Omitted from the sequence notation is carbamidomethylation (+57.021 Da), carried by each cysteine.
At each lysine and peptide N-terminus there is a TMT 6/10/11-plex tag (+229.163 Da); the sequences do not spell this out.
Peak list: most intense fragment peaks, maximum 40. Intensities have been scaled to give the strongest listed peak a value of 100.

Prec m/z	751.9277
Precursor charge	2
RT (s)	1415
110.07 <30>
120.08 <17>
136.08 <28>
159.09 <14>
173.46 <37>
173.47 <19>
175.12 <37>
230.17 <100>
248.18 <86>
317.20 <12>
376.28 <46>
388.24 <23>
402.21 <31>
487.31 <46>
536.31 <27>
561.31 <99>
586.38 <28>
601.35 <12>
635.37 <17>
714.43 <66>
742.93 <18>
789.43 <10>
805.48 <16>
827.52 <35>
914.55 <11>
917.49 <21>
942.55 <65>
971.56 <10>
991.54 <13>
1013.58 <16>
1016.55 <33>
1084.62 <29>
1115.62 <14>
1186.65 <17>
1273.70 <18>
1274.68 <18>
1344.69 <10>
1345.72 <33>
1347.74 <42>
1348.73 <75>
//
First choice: SAVVQIDAAPFR (confidence 0.99)
Monoisotopic mass: 1501.8456 Da; Precursor error: -3.1 ppm; Bonds covered: 10 of 11; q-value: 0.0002; Measured neutral mass: 1501.841 Da; Order not shown by the fragments: P10-F11
Marked peaks: {"120.08": "Imm-F", "175.12": "y1", "230.17": "intact tag", "317.20": "b1", "388.24": "b2", "402.21": "y3-NH3", "487.31": "b3", "561.31": "y5", "586.38": "b4", "714.43": "b5", "742.93": "precursor-H2O++", "789.43": "y7", "827.52": "b6", "914.55": "a7", "917.49": "y8", "942.55": "b7", "1013.58": "b8", "1016.55": "y9", "1084.62": "b9", "1115.62": "y10", "1186.65": "y11"}

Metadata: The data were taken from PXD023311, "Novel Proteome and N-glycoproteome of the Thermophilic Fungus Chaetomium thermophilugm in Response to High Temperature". Sample species: Thermochaetoides thermophila. Sample conditions: strain: CGMCC 3.17990; material: mycelium; medium: CCM medium; time: 3 days growth; temperature: 30, 50 and 55 °C mixed in one TMT set; fraction: 15. The digesting enzyme was trypsin. Note that the data were acquired on Q Exactive Plus with HCD fragmentation.